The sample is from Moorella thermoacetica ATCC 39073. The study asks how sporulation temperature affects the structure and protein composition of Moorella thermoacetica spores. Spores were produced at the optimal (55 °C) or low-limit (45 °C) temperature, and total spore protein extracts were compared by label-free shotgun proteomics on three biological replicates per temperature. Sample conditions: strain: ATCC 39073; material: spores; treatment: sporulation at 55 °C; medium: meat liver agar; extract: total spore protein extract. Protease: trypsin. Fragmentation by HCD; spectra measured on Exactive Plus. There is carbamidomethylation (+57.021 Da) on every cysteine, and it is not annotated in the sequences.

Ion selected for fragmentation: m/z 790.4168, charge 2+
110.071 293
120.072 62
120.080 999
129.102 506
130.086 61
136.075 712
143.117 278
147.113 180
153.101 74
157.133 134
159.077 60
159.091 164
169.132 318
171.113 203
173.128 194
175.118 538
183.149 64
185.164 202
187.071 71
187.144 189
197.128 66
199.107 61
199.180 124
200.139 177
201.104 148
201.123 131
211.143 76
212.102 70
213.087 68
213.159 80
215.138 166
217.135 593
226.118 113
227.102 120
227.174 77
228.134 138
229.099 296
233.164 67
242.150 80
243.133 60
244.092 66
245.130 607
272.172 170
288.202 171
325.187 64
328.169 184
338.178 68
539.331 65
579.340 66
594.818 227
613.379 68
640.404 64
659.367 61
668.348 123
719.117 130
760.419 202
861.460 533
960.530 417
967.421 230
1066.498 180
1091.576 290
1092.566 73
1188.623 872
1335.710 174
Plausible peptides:
* LMFPMVTTLEEIR	0.98
Modifications: none; Chemical formula: C71H118N16O20S2; Monoisotopic mass: 1578.8150 Da; Error: +2.6 ppm; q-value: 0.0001; Observed mass: 1578.819 Da
Peaks accounted for:
110.071 293 ?
120.072 62 ?
120.080 999 immonium F
129.102 506 ?
130.086 61 ?
136.075 712 ?
143.117 278 ?
147.113 180 ?
153.101 74 ?
157.133 134 ?
159.077 60 ?
159.091 164 ?
169.132 318 ?
171.113 203 ?
173.128 194 VT-CO internal
175.118 538 y1
183.149 64 ?
185.164 202 ?
187.071 71 ?
187.144 189 TL-CO internal
197.128 66 TL-H2O internal
199.107 61 ?
199.180 124 ?
200.139 177 ?
201.104 148 PM-CO internal
201.123 131 VT internal
211.143 76 ?
212.102 70 ?
213.087 68 ?
213.159 80 ?
215.138 166 TL internal
217.135 593 a2
226.118 113 ?
227.102 120 ?
227.174 77 ?
228.134 138 ?
229.099 296 PM internal
233.164 67 ?
242.150 80 ?
243.133 60 LE internal
244.092 66 ?
245.130 607 b2
272.172 170 ?
288.202 171 y2
325.187 64 ?
328.169 184 PMV internal
338.178 68 ?
539.331 65 ?
579.340 66 ?
594.818 227 y10^2
613.379 68 ?
640.404 64 ?
659.367 61 y5
668.348 123 y11^2
719.117 130 ?
760.419 202 y6
861.460 533 y7
960.530 417 y8
967.421 230 ?
1066.498 180 ?
1091.576 290 y9
1092.566 73 ?
1188.623 872 y10
1335.710 174 y11